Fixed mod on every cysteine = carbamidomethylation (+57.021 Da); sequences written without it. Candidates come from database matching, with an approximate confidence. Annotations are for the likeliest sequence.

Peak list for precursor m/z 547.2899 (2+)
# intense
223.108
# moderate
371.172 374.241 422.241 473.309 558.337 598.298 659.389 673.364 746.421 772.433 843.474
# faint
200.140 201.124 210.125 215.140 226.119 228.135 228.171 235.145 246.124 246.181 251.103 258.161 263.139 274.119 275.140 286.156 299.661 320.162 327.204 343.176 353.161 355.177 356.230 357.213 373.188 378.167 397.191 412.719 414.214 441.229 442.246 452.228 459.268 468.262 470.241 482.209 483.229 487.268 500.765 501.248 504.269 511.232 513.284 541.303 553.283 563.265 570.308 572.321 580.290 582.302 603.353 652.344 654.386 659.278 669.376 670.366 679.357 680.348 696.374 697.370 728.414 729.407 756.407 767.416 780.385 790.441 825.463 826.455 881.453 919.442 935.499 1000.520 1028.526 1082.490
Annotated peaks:
246.181,y2+
374.241,y3+
473.309,y4+
659.389,y5+
746.421,y6+
843.474,y7+
422.241,y7++
251.103,b2+
228.171,y2-H2O+
356.230,y3-H2O+
357.213,y3-NH3+
728.414,y6-H2O+
825.463,y7-H2O+
826.455,y7-NH3+
223.108,a2+
320.162,a3+
200.140,internal VQ-CO
228.135,internal VQ
246.124,internal SW-CO
258.161,internal WV-CO
274.119,internal SW
286.156,internal WV
327.204,internal VQV
353.161,internal PSW-H2O
355.177,internal SWV-H2O
371.172,internal PSW
373.188,internal SWV
414.214,internal WVQ
470.241,internal PSWV
501.248,internal SWVQ
513.284,internal WVQV
598.298,internal PSWVQ
697.370,internal PSWVQV
ID: SYPSWVQVK
Posterior probability: 0.99
Calculated mass: 1092.5604 Da
Mass error: +4.4 ppm
Matched intensity: 72%
Bond coverage: 6 of 8
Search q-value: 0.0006
Protein's organism: Galleria mellonella
Neutral mass: 1092.565 Da
Residues the ladder does not order: S1-Y2, V8-K9

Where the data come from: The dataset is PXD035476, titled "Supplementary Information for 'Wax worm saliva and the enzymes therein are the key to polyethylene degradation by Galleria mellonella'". The specimen is from Galleria mellonella. Sample details: material: saliva; time: larva; medium: beeswax. Peptides were produced with trypsin as the protease. Instrument: Q Exactive HF.